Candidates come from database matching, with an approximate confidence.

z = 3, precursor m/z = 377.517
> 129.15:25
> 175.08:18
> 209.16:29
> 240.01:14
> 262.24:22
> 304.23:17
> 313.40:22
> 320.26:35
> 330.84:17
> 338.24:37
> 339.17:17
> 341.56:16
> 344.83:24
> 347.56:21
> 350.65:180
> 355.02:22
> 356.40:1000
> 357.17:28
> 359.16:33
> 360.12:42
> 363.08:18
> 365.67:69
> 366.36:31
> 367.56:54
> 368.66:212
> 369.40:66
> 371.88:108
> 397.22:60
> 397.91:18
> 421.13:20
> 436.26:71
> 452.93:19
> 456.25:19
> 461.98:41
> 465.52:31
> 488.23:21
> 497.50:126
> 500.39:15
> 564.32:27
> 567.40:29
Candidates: {"HAETQKNM[Oxidation]R": "99%"}
Modifications: oxidation on M8 | Explained intensity: 20% | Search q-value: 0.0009 | Residues the ladder does not order: T4-Q5, N7-R9
Ions assigned: 436.26 is y3+, 564.32 is y4+, 397.22 is y6++, 461.98 is y7++, 497.50 is y8++, 209.16 is b2+, 338.24 is b3+, 567.40 is b5+, 371.88 is parent-H2O+++

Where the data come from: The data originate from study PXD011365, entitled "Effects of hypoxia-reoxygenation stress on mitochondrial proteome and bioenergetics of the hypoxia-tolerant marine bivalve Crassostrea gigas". This sample is of Magallana gigas origin. The digest was prepared with trypsin. Fragmentation technique: CID. Fragment masses are of low resolution, good to about 0.5 m/z.